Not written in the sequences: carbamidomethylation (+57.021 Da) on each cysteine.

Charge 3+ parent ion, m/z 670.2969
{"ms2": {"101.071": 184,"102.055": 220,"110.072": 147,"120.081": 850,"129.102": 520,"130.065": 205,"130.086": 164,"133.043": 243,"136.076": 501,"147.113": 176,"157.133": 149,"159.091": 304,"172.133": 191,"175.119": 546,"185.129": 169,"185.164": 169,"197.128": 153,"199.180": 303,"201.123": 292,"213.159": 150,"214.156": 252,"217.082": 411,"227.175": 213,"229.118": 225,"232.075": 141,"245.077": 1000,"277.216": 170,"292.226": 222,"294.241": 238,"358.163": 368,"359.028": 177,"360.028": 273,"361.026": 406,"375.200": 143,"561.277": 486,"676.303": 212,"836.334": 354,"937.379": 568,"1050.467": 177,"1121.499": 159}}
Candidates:
- DELVEAACALTCDWAER (firm)
Mods: only the fixed ones
Calculated mass: 2007.8666 Da
Precursor mass error: +1.1 ppm
Matched intensity: 44%
Bond coverage: 10 of 16
Source protein: DNA-binding protein RFX5 (RFX5, P48382)
Species: Homo sapiens
Observed mass: 2007.869 Da
Fragment matches: 102.055 (E immonium), 133.043 (C(cam) immonium), 159.091 (W immonium), 175.119 (y1), 217.082 (a2), 245.077 (b2), 358.163 (b3), 375.200 (y3), 561.277 (y4), 676.303 (y5), 836.334 (y6), 937.379 (y7), 1050.467 (y8), 1121.499 (y9)

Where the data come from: organism=Homo sapiens. Conditions of this sample: material: peripheral blood mononuclear cells; treatment: untreated control; extract: nuclear proteins; method: Q Exactive LC-MS/MS. The enzyme used for digestion was trypsin. MS/MS fragmentation: HCD.